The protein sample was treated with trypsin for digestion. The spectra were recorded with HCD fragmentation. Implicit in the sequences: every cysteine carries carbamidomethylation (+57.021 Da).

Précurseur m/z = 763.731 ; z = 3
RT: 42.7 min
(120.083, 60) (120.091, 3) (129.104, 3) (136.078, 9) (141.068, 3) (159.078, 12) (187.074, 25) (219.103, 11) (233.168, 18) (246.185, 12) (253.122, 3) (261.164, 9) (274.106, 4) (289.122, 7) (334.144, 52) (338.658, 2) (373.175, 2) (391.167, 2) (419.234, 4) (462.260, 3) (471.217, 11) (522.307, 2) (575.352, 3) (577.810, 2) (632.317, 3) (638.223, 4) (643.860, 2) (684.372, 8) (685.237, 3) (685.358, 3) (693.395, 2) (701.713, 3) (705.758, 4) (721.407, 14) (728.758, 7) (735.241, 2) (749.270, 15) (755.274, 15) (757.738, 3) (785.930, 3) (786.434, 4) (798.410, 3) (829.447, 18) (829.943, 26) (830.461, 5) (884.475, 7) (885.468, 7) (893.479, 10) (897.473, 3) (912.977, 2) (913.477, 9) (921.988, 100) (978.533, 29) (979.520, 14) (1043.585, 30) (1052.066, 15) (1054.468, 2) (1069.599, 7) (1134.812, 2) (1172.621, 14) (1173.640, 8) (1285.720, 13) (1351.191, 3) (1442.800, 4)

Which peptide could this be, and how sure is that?
GEFLGQSEGVIEPNKELSEVK
Chance of being right: 99%

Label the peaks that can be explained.
120.08 = immonium F, 129.10 = y1-H2O, 159.08 = a2, 187.07 = b2, 233.17 = int(FL-CO), 246.19 = y2, 261.16 = int(FL), 274.11 = int(SEG), 334.14 = b3, 373.18 = int(SEGV), 462.26 = y4, 575.35 = y5, 577.81 = y10-H2O^2+, 632.32 = b6, 701.71 = y19^3+, 721.41 = y13^2+, 757.74 = prec-H2O^3+, 785.93 = y14^2+, 786.43 = y14^2+ 13C, 829.45 = y15^2+, 829.94 = y15^2+ 13C, 884.48 = y16-H2O^2+, 893.48 = y16^2+, 912.98 = y17-H2O^2+, 913.48 = y17-NH3^2+, 921.99 = y17^2+, 978.53 = y18^2+, 1043.59 = y9, 1052.07 = y19^2+, 1172.62 = y10, 1285.72 = y11